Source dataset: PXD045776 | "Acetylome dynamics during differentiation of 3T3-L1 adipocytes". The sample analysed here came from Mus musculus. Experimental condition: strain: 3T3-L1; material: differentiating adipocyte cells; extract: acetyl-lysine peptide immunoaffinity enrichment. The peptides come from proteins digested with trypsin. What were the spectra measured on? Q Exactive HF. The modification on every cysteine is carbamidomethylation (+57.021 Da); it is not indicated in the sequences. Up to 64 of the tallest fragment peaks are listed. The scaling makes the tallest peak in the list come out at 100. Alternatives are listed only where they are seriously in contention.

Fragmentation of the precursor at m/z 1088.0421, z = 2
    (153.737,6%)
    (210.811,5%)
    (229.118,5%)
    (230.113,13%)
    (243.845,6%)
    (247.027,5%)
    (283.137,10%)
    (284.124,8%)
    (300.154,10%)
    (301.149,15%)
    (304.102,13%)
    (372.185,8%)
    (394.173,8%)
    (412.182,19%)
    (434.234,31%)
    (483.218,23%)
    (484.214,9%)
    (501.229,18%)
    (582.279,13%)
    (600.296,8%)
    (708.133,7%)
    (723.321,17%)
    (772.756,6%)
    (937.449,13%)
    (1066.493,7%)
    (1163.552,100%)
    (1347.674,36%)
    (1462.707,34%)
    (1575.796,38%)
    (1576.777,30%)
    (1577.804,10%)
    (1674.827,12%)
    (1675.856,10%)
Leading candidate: EATQAVLDK[+56.0262]PETLSSDASTR (40%)
Precursor neutral mass: 2174.070 Da
Matched peaks: [(229.118, "internal-LD"), (230.113, "internal-TQ"), (283.137, "internal-ATQ-18"), (284.124, "b3-18"), (300.154, "internal-DK[+56.0262]"), (301.149, "internal-ATQ"), (372.185, "internal-ATQA"), (412.182, "b4-18"), (434.234, "y4"), (483.218, "b5-18"), (501.229, "b5"), (582.279, "y11(2+)"), (600.296, "b6"), (723.321, "y7"), (937.449, "y9"), (1066.493, "y10"), (1163.552, "y11"), (1347.674, "y12"), (1462.707, "y13"), (1575.796, "y14"), (1674.827, "y15")]